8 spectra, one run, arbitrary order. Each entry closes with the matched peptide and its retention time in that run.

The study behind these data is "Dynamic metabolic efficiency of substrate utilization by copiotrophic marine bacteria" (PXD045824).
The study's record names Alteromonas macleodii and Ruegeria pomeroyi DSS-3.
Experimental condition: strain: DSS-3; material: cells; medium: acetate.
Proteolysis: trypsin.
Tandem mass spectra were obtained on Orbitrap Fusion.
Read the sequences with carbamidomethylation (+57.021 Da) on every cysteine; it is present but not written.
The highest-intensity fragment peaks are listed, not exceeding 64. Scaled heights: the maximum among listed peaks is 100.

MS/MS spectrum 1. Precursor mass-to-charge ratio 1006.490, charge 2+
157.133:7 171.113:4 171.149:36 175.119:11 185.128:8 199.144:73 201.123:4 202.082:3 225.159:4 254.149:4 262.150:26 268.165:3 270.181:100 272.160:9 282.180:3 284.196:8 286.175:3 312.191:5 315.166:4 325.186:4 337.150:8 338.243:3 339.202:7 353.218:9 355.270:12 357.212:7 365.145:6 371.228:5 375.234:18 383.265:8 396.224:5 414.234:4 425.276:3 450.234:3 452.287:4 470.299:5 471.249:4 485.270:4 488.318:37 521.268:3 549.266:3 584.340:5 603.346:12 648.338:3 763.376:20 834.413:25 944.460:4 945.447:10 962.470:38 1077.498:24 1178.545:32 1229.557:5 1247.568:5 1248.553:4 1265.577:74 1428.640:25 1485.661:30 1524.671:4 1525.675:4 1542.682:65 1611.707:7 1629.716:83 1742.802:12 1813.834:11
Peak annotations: 175.119 (y1 +R), 262.150 (y2 +S), 375.234 (y3 +L), 488.318 (y4 +L), 603.346 (y5 +D), 763.376 (y6 +C), 834.413 (y7 +A), 962.470 (y8 +Q), 1077.498 (y9 +D), 1178.545 (y10 +T), 1265.577 (y11 +S), 1428.640 (y12 +Y), 1485.661 (y13 +G), 1542.682 (y14 +G), 1629.716 (y15 +S), 1742.802 (y16 +L), 1813.834 (y17 +A), 199.144 (b2 +VV), 270.181 (b3 +A), 383.265 (b4 +L), 470.299 (b5 +S), 584.340 (b7 +GG), 1524.671 (b15), 944.460 (y8-H2O), 945.447 (y8-NH3), 1247.568 (y11-H2O), 1248.553 (y11-NH3), 1611.707 (y15-H2O), 452.287 (b5-H2O), 171.149 (a2), 355.270 (a4), 157.133 (AL-CO internal), 171.113 (VA internal), 185.128 (AL internal), 201.123 (LS internal), 202.082 (SGG internal), 254.149 (ALS-H2O internal), 272.160 (ALS internal), 284.196 (VAL internal), 315.166 (LSGG internal), 365.145 (SGGY internal), 371.228 (VALS internal), 1525.675 (b15 isotope)
Candidate: VVALSGGYSTDQACDLLSR - 99%
Recorded at 95.0 min

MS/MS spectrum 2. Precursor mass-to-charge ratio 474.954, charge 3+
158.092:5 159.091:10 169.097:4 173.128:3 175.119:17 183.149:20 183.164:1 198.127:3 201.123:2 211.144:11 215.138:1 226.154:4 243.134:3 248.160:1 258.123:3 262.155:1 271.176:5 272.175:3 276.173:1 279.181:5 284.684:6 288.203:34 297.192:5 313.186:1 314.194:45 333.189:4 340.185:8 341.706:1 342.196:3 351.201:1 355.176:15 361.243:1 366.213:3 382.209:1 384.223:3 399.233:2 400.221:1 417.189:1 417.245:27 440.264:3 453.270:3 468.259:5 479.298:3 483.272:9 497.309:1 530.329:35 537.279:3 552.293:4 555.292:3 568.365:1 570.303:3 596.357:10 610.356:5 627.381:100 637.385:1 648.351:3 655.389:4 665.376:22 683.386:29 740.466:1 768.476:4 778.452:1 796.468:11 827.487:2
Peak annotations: 175.119 (y1 +R), 288.203 (y2 +L), 417.245 (y3 +E), 530.329 (y4 +L), 627.381 (y5 +P), 314.194 (y5^2), 740.466 (y6 +I), 226.154 (b2 +KP), 297.192 (b3 +A), 483.272 (b4 +W), 596.357 (b5 +I), 683.386 (b6 +S), 342.196 (b6^2), 796.468 (b7 +I), 158.092 (y1-NH3), 271.176 (y2-NH3), 399.233 (y3-H2O), 400.221 (y3-NH3), 610.356 (y5-NH3), 279.181 (b3-H2O), 665.376 (b6-H2O), 333.189 (b6-H2O^2), 655.389 (a6), 768.476 (a7), 169.097 (PA internal), 173.128 (IS-CO internal), 183.149 (IP-CO internal), 201.123 (IS internal), 211.144 (IP internal), 215.138 (LE-CO internal), 243.134 (LE internal), 258.123 (AW internal), 340.185 (PLE internal), 355.176 (PAW internal), 453.270 (IPLE internal), 468.259 (PAWI internal), 555.292 (PAWIS internal), 159.091 (W immonium)
Candidate: KPAWISIPLELR - 99%
Recorded at 112.7 min

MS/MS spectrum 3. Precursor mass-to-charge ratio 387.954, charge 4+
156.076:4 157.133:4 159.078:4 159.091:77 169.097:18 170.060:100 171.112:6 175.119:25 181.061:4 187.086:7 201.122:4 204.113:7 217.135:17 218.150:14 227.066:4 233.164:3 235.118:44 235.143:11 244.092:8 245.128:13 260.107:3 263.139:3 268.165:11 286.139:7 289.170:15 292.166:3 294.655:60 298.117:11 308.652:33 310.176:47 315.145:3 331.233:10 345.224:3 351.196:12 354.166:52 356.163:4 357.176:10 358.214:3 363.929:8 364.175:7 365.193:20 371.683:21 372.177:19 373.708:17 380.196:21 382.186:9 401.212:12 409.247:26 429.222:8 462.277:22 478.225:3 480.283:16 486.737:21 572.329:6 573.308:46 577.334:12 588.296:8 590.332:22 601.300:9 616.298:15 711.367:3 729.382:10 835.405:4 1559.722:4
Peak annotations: 310.176 (y2 +YK), 409.247 (y3 +V), 480.283 (y4 +A), 577.334 (y5 +P), 289.170 (y5^2), 235.118 (b2 +HP), 372.177 (b3 +H), 616.298 (b5 +PF), 308.652 (b5^2), 729.382 (b6 +L), 365.193 (b6^2), 429.222 (b7^2 +Q), 486.737 (b8^2 +D), 357.176 (b9^3 +P), 292.166 (y2-H2O), 354.166 (b3-H2O), 711.367 (b6-H2O), 478.225 (b8-NH3^2), 268.165 (PAV internal), 358.214 (PFL internal), 382.186 (HPF internal), 601.300 (PFLQD internal)
Candidate: HPHPFLQDPAVYK - 99%
Recorded at 69.1 min

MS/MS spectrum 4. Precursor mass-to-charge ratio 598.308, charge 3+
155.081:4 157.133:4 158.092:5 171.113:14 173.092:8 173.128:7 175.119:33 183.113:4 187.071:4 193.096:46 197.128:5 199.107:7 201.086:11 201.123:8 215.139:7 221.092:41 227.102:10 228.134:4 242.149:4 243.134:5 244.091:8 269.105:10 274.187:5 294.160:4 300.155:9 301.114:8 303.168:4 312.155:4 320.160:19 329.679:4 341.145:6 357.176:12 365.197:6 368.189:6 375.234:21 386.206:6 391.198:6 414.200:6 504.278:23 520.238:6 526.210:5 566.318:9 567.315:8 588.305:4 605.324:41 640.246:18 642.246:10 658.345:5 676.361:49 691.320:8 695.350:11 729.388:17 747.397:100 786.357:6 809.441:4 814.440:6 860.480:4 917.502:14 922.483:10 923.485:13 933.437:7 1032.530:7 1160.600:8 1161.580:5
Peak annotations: 175.119 (y1 +R), 274.187 (y2 +V), 375.234 (y3 +T), 504.278 (y4 +E), 605.324 (y5 +T), 303.168 (y5^2), 676.361 (y6 +A), 747.397 (y7 +A), 860.480 (y8 +I), 917.502 (y9 +G), 1032.530 (y10 +D), 221.092 (b2 +GY), 320.160 (b3 +V), 391.198 (b4 +A), 520.238 (b5 +E), 933.437 (b10), 158.092 (y1-NH3), 294.160 (y5-H2O^2), 658.345 (y6-H2O), 329.679 (y6-H2O^2), 729.388 (y7-H2O), 365.197 (y7-H2O^2), 193.096 (a2), 155.081 (AT-H2O internal), 171.113 (VA internal), 173.092 (AT internal), 173.128 (TV-CO internal), 183.113 (TV-H2O internal), 187.071 (AD internal), 201.086 (AE internal), 201.123 (TV internal), 215.139 (EL-CO internal), 242.149 (LGA internal), 243.134 (EL internal), 244.091 (GAD internal), 300.155 (VAE internal), 301.114 (GADG internal), 357.176 (LGAD internal)
Candidate: GYVAELGADGIAATETVR - 99%
Recorded at 99.2 min

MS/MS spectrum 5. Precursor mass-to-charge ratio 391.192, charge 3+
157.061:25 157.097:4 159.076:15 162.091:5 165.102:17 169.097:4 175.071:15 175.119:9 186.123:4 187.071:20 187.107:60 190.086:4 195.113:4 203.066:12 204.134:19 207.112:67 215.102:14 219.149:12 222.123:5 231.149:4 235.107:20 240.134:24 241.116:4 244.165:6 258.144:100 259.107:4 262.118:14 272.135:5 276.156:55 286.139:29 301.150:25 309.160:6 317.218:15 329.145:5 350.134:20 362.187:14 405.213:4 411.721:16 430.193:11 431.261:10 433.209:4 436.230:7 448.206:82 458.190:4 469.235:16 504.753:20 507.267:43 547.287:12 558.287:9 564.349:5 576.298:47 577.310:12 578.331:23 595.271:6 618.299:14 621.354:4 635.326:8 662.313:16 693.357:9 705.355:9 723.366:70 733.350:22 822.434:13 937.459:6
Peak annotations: 276.156 (y2 +EK), 448.206 (y4 +GD), 576.298 (y5 +K), 723.366 (y6 +F), 362.187 (y6^2), 822.434 (y7 +V), 411.721 (y7^2), 937.459 (y8 +D), 469.235 (y8^2), 504.753 (y9^2 +A), 235.107 (b2 +YA), 350.134 (b3 +D), 258.144 (y2-H2O), 430.193 (y4-H2O), 558.287 (y5-H2O), 705.355 (y6-H2O), 207.112 (a2), 159.076 (AD-CO internal), 186.123 (KG internal), 187.071 (AD internal), 187.107 (DV-CO internal), 215.102 (DV internal), 286.139 (ADV internal), 301.150 (KGD internal), 433.209 (ADVF internal)
Candidate: YADVFKGDEK - 99%
Recorded at 54.2 min

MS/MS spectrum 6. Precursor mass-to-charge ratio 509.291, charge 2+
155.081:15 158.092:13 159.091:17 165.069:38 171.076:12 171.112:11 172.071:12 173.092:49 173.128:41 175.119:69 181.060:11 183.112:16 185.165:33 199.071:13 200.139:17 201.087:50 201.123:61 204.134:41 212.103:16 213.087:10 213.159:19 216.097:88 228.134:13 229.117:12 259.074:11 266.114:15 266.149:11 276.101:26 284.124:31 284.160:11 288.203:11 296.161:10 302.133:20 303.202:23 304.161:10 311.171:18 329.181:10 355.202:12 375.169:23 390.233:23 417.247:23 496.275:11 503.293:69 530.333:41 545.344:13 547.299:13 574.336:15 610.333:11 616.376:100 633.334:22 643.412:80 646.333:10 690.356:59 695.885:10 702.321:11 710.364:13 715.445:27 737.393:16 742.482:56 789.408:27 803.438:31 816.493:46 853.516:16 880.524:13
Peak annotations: 175.119 (y1 +R), 304.161 (y2 +E), 417.247 (y3 +L), 530.333 (y4 +L), 643.412 (y5 +I), 742.482 (y6 +V), 276.101 (b2 +M(ox)Q), 375.169 (b3 +V), 158.092 (y1-NH3), 853.516 (y7-NH3), 212.103 (b2-CH4SO), 259.074 (b2-NH3), 311.171 (b3-CH4SO)
Candidate: M(ox)QVILLER - 99%
Looks chimeric with: TNLGGWSVGK, 2+, precursor 509.77. Ions: 204.134 (y2), 216.097 (b2), 303.202 (y3), 329.181 (b3), 390.233 (y4), 633.334 (y6), 690.356 (y7), 803.438 (y8)
Recorded at 74.5 min

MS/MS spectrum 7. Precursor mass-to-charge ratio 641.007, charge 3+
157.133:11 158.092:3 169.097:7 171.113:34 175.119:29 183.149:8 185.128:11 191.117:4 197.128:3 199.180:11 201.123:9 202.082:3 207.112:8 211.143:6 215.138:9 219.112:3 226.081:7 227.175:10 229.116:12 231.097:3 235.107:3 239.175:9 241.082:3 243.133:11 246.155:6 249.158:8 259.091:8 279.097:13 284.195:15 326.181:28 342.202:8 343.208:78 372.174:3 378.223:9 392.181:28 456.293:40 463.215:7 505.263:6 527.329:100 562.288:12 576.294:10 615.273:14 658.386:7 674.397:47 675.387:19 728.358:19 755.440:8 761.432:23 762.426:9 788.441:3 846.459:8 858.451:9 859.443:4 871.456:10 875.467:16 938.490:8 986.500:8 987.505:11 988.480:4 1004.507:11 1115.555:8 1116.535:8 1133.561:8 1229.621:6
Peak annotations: 175.119 (y1 +R), 246.155 (y2 +A), 343.208 (y3 +P), 456.293 (y4 +L), 527.329 (y5 +A), 674.397 (y6 +F), 761.432 (y7 +S), 875.467 (y8 +N), 1004.507 (y9 +E), 1133.561 (y10 +E), 171.113 (b2 +VA), 284.195 (b3 +I), 562.288 (b5 +YD), 788.441 (b7 +LL), 158.092 (y1-NH3), 326.181 (y3-NH3), 858.451 (y8-NH3), 986.500 (y9-H2O), 987.505 (y9-NH3), 1115.555 (y10-H2O), 1116.535 (y10-NH3), 1229.621 (b11-H2O), 157.133 (AI-CO internal), 169.097 (PA internal), 183.149 (LP-CO internal), 185.128 (AI internal), 191.117 (FA-CO internal), 199.180 (LL-CO internal), 201.123 (DL-CO internal), 202.082 (NS internal), 207.112 (SF-CO internal), 211.143 (LP internal), 215.138 (LE-CO internal), 219.112 (FA internal), 227.175 (LL internal), 229.116 (DL internal), 231.097 (EE-CO internal), 235.107 (SF internal), 241.082 (EE-H2O internal), 243.133 (LE internal), 259.091 (EE internal), 279.097 (YD internal), 342.202 (DLL internal), 372.174 (LEE internal), 392.181 (IYD internal), 463.215 (AIYD internal), 505.263 (IYDL internal)
Candidate: VAIYDLLEENSFALPAR - 99%
Recorded at 130.2 min

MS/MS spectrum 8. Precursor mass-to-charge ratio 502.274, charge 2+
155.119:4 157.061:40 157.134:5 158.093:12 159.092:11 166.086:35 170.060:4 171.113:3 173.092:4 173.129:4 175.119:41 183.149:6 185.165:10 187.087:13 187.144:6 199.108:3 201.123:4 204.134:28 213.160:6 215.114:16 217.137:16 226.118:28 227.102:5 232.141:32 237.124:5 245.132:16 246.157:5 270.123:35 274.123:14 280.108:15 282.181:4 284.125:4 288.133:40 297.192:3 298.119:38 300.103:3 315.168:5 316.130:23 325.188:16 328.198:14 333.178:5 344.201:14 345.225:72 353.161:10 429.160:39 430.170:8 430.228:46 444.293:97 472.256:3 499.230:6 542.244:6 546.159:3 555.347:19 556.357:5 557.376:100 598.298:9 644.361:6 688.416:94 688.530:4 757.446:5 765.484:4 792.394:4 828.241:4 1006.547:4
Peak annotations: 175.119 (y1 +R), 232.141 (y2 +G), 345.225 (y3 +L), 444.293 (y4 +V), 557.376 (y5 +L), 688.416 (y6 +M), 316.130 (b2 +EW), 158.093 (y1-NH3), 215.114 (y2-NH3), 328.198 (y3-NH3), 298.119 (b2-H2O), 429.160 (b3-H2O), 542.244 (b4-H2O), 288.133 (a2), 171.113 (LG internal), 185.165 (LV-CO internal), 213.160 (LV internal), 217.137 (ML-CO internal), 245.132 (ML internal), 344.201 (MLV internal), 159.092 (W immonium)
Candidate: EWMLVLGR - 99%
Looks chimeric with: LCPQVFLTLPEGK, 3+, precursor 501.27. Ions: 204.134 (y2), 274.123 (b2), 333.178 (y3), 430.228 (y4), 499.230 (b4), 598.298 (b5), 644.361 (y6), 757.446 (y7)
Recorded at 110.5 min